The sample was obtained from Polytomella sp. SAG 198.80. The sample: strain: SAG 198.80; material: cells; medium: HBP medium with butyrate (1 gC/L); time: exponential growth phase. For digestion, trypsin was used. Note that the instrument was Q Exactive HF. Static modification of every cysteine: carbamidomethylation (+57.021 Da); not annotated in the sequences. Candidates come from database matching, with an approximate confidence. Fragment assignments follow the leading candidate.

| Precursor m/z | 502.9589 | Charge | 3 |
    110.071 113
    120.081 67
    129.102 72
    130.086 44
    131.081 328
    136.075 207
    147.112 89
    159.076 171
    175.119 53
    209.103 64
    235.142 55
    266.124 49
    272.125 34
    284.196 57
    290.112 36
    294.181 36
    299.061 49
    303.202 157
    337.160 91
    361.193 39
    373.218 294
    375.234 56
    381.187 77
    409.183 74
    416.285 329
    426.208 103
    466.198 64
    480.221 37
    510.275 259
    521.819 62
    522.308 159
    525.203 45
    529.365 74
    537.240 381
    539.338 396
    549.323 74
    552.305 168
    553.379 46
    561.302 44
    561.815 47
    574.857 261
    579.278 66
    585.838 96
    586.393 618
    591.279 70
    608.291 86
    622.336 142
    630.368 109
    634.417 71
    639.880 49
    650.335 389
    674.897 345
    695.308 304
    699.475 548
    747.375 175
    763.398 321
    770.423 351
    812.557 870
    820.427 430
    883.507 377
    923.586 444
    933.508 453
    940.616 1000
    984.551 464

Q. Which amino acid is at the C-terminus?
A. Lysine, i.e. K.

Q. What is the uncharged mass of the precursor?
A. Applying (m/z − 1.00728) × 3 yields 1505.855 Da.

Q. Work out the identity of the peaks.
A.
- 147.112: y1
- 303.202: y3
- 416.285: y4
- 529.365: y5
- 586.393: y6
- 699.475: y7
- 812.557: y8
- 940.616: y9
- 539.338: y10^2
- 574.857: y11^2
- 674.897: y13^2
- 159.076: b2
- 695.308: b7
- 129.102: y1-H2O
- 130.086: y1-NH3
- 923.586: y9-NH3
- 630.368: y12-H2O^2
- 622.336: b13-H2O^2
- 131.081: a2
- 209.103: int. AH
- 266.124: int. HQ
- 272.125: int. AAE
- 284.196: int. ILG
- 337.160: int. AHQ
- 409.183: int. AEAH
- 110.071: imm(H)

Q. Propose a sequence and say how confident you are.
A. SAAEAHQILGILGVK [99%]

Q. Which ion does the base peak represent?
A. Ion y9 is the peak at m/z 940.616: the last 9 residues (QILGILGVK), charge 1+.